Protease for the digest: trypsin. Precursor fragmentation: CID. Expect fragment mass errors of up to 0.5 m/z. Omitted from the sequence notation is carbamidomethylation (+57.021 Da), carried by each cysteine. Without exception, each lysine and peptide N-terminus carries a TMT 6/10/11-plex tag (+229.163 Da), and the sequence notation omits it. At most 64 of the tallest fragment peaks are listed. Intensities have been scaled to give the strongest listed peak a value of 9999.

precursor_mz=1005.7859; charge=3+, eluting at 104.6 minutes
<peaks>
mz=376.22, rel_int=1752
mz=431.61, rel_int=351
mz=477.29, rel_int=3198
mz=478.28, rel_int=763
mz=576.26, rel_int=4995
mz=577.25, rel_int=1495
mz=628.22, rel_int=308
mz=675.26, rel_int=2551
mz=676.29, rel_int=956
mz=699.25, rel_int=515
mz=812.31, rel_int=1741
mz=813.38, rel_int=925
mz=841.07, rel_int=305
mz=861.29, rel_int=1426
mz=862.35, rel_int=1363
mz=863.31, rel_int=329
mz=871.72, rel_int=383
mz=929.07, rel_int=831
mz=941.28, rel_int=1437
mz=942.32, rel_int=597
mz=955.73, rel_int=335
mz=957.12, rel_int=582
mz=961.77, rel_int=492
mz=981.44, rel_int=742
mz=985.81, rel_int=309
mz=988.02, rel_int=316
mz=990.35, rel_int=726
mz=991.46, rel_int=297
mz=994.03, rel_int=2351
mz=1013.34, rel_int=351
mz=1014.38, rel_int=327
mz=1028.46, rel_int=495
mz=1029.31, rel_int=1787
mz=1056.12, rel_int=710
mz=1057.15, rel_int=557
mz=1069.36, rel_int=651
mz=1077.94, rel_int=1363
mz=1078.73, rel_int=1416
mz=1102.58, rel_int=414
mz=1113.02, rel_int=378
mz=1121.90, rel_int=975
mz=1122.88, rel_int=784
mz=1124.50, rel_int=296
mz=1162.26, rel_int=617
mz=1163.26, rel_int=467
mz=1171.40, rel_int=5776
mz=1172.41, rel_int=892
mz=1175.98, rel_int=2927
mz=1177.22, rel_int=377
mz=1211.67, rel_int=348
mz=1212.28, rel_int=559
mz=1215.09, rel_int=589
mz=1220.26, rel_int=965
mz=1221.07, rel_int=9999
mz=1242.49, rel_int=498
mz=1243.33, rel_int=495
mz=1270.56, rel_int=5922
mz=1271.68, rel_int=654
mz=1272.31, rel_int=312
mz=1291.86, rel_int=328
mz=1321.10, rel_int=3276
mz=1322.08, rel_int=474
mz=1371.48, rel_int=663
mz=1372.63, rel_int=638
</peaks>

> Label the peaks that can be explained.
y1 +K (376.22), y2 +T (477.29), y3 +V (576.26), y4 +V (675.26), y5 +W (861.29), y6 +E (990.35), y17 2+ (1102.58), b4 (628.22), b5 +A (699.25), b6 +I (812.31), b7 +E (941.28), b10 +DGE (1242.49), b11 +E (1371.48), b17 2+ (1013.34), b18 2+ +E (1077.94), b20 2+ +WV (1220.26), b16-H3PO4 2+ (929.07), b19-H3PO4 2+ (1121.90), b20-H3PO4 2+ or b19 2+ (1171.40), y2 isotope (478.28), y3 isotope (577.25), y4 isotope (676.29), b6 isotope (813.38), b7 isotope (942.32), y6 isotope (991.46), b11 isotope (1372.63)

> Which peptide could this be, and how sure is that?
GPDEAIEDGEEGS[Phospho]EDDAEWVVTK [99%]

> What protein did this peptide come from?
EH domain-containing protein 2 (Ehd2, Q8BH64), residues 426 to 448.